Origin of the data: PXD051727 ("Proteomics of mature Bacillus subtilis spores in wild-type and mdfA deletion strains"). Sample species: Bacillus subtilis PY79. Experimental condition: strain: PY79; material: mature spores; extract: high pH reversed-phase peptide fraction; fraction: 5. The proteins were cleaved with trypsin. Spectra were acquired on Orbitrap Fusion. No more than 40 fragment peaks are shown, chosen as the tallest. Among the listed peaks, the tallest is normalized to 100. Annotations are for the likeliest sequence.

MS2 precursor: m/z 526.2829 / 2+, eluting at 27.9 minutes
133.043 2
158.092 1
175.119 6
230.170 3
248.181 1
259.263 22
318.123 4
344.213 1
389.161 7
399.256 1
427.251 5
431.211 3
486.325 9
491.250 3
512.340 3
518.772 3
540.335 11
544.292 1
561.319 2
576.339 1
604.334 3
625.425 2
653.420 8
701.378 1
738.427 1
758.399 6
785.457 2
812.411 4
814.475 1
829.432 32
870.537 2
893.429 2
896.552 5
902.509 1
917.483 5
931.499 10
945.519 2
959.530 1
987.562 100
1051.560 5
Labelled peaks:
| m/z | ion |
|---|---|
| 133.043 | immonium C(cam) |
| 158.092 | y1-NH3+ |
| 175.119 | y1+ |
| 230.170 | tag ion |
| 318.123 | y2-NH3+ |
| 344.213 | b2+ |
| 427.251 | b3-CH4SO+ |
| 431.211 | y3-NH3+ |
| 491.250 | b3+ |
| 540.335 | b4-CH4SO+ |
| 544.292 | y4-NH3+ |
| 561.319 | y4+ |
| 576.339 | a4+ |
| 604.334 | b4+ |
| 653.420 | b5-CH4SO+ |
| 701.378 | y6-CH4SO+ |
| 1051.560 | prec+ |
Assignment: [+229.1629]-GGM[+15.9949]ILC[+57.0215]R
Chance of being right: 90%
Calculated monoisotopic mass: 1050.5517 Da
Mass error: -0.4 ppm
Cleavages seen: 4 of 6
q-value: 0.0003